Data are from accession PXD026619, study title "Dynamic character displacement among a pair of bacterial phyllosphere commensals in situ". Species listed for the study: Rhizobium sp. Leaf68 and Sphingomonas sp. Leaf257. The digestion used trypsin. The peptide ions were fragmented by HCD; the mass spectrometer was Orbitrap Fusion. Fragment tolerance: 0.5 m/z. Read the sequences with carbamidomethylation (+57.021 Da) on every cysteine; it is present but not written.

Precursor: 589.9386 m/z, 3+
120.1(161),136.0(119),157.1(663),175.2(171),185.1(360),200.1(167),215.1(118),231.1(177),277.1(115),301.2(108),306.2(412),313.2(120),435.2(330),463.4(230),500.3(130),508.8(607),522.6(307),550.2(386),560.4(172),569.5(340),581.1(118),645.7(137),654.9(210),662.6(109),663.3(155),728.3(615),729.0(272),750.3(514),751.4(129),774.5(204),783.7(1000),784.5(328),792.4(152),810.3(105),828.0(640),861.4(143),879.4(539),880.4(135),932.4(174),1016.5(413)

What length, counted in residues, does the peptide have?
The peptide has 14 residues.

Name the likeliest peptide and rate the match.
LAQFEYHESIDEMR 99%

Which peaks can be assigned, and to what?
157.1: a2 or y1-H2O; 828.0: y13 2+; 728.3: y11 2+; 508.8: y8 2+; 879.4: y7; 750.3: y6; 1016.5: y8; 306.2: y2; 550.2: y4; 185.1: b2; 435.2: y3; 654.9: y10 2+; 175.2: y1; 120.1: immonium F; 663.3: y5; 792.4: y12 2+; 861.4: y7-H2O or a7; 880.4: y7 13C; 751.4: y6 13C; 313.2: b3; 136.0: immonium Y